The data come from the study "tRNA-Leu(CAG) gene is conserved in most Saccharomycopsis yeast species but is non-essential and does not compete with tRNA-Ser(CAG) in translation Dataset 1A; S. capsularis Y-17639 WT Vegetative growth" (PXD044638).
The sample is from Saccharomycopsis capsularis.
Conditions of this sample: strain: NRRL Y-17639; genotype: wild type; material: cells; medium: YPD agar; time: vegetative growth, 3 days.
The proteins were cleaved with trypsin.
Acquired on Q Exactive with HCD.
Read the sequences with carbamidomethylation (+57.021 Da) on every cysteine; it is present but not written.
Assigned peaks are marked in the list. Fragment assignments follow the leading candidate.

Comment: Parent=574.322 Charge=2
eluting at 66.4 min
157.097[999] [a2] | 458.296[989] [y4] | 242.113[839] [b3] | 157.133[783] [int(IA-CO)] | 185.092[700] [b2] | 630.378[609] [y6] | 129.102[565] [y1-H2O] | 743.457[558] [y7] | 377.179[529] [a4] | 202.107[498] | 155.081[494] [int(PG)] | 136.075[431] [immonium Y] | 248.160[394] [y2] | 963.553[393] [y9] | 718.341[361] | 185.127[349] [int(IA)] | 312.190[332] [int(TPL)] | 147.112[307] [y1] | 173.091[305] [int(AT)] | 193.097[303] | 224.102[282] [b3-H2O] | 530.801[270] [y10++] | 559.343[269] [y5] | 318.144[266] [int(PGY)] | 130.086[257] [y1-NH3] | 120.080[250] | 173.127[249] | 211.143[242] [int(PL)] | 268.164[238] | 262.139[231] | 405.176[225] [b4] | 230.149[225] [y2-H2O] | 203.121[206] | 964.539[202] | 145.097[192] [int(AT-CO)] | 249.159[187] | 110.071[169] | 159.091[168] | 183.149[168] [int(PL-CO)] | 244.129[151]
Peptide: SPGYIATPLTK (confidence 0.99)
Matched intensity: 79% | Protein: D-arabinitol 2-dehydrogenase [ribulose-forming] (DASC09_033790, A0AAV5QMT1) | Observed mass: 1146.629 Da | Peptide ends: one end was not made by the enzyme